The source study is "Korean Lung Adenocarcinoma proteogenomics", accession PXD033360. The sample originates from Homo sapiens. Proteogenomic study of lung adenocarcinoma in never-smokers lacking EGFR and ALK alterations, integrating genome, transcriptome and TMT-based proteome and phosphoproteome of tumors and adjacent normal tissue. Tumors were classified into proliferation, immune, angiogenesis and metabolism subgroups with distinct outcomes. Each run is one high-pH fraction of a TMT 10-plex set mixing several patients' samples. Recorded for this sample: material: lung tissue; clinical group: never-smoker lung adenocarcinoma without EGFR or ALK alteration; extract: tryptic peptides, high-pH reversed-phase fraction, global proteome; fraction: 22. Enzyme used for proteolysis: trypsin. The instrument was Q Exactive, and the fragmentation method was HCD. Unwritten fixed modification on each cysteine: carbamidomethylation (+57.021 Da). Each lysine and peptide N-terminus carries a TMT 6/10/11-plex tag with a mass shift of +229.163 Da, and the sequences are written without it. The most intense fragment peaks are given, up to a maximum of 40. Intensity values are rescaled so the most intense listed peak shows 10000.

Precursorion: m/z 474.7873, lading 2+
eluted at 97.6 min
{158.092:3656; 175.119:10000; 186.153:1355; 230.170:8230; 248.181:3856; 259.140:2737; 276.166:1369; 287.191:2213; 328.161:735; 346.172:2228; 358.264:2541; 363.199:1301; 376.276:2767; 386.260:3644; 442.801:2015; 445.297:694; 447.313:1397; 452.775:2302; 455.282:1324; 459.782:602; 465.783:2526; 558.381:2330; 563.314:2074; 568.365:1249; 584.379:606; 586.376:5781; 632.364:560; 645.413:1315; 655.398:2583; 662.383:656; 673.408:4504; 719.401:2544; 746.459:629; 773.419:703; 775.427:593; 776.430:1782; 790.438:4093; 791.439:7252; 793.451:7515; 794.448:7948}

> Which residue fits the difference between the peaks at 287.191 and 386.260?
The peaks are 99.069 apart, matching valine (V) with residue mass 99.068.

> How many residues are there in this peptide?
7 amino acid residues.

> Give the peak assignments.
158.09 is y1-NH3 | 175.12 is y1 | 230.17 is whole tag | 259.14 is y2-NH3 | 276.17 is y2 | 287.19 is b1 | 346.17 is y3-NH3 | 358.26 is a2 | 363.20 is y3 | 386.26 is b2 | 445.30 is a3 | 455.28 is b3-H2O | 465.78 is prec-H2O^2 | 558.38 is a4 | 563.31 is y5 | 568.37 is b4-H2O | 586.38 is b4 | 645.41 is a5 | 655.40 is b5-H2O | 662.38 is y6 | 673.41 is b5

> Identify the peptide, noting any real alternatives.
GVSLSTR
Conf.: firm, 98%
Next best: nothing close

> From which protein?
Unconventional myosin-If (MYO1F, O00160), residues 821 to 827.

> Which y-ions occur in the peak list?
y1, y2, y3, y5 and y6.

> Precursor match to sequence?
We calculate m/z 474.7874, so the error is -0.3 ppm.

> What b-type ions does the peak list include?
b1, b2, b4 and b5.